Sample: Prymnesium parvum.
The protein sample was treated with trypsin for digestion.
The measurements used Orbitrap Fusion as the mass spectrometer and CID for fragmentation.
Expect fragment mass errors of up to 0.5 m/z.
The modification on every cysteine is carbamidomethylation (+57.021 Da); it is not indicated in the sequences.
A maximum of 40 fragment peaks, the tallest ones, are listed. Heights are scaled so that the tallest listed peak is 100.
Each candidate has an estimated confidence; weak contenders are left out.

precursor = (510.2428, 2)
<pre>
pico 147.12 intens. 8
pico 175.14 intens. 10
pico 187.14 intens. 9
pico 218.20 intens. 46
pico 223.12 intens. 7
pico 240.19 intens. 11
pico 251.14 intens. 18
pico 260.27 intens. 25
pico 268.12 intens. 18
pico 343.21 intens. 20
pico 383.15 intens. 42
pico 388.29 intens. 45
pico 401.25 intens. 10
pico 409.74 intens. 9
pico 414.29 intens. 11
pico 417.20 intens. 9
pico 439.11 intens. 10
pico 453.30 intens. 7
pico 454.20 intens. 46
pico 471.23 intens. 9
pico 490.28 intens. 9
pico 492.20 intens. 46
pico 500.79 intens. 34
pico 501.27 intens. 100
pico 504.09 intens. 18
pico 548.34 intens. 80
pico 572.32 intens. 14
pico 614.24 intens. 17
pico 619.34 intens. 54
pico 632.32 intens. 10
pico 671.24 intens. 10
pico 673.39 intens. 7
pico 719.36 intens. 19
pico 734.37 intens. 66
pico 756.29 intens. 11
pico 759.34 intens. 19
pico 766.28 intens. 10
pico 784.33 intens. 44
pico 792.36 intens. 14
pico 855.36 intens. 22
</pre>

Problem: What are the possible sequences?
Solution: EGVDACGIAK
Match probability: 0.99
Close rivals: none

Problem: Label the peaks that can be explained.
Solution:
- 147.12: y1+
- 218.20: y2+
- 388.29: y4+
- 548.34: y5+
- 619.34: y6+
- 734.37: y7+
- 417.20: y8++
- 187.14: b2+
- 401.25: b4+
- 632.32: b6+
- 268.12: b3-H2O+
- 383.15: b4-H2O+
- 454.20: b5-H2O+
- 614.24: b6-H2O+
- 671.24: b7-H2O+
- 784.33: b8-H2O+
- 855.36: b9-H2O+
- 501.27: prec-H2O++

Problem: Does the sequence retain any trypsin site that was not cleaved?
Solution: No missed cleavages.

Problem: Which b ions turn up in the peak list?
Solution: b2, b4 and b6.